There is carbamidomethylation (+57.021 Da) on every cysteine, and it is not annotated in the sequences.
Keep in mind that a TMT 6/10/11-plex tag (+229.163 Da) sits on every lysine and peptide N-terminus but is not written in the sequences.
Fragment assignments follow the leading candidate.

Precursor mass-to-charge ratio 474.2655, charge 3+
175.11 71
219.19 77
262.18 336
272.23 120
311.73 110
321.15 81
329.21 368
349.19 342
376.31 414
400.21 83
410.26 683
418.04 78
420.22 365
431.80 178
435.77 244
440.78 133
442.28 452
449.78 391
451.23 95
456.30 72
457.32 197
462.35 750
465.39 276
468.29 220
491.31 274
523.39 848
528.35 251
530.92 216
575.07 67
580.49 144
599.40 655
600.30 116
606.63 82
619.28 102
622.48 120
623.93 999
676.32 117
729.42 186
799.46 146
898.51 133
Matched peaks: {"376.31": "y1", "523.39": "y2", "262.18": "y2++", "622.48": "y3", "311.73": "y3++", "799.46": "b4", "400.21": "b4++", "898.51": "b5", "449.78": "b5++", "435.77": "y5-H2O++", "440.78": "b5-H2O++", "349.19": "a1 or y6+++", "468.29": "parent-H2O+++"}
Proposed peptide: M(ox)REHVM(ox)K
Match probability: 90%
Precursor mass error: +1.0 ppm; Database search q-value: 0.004; From protein: Nucleobindin-1 (NUCB1, Q02818); Stretches of unproven order: M1-H4

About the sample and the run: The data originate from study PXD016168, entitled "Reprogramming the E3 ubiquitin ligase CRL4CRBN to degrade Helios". The material is from Homo sapiens. Sample details: run type: fraction series; strain: Jurkat; material: cells; health: T-cell acute lymphoblastic leukemia cell line; time: 4 hours; tmt channels: vehicle (DMSO) x3, ALV1 1 µM, ALV2 1 µM; fraction: 14. The sample was digested using trypsin. Data were collected with CID fragmentation on Orbitrap Fusion Lumos. Fragments were measured at unit resolution, so match them within 0.5 m/z.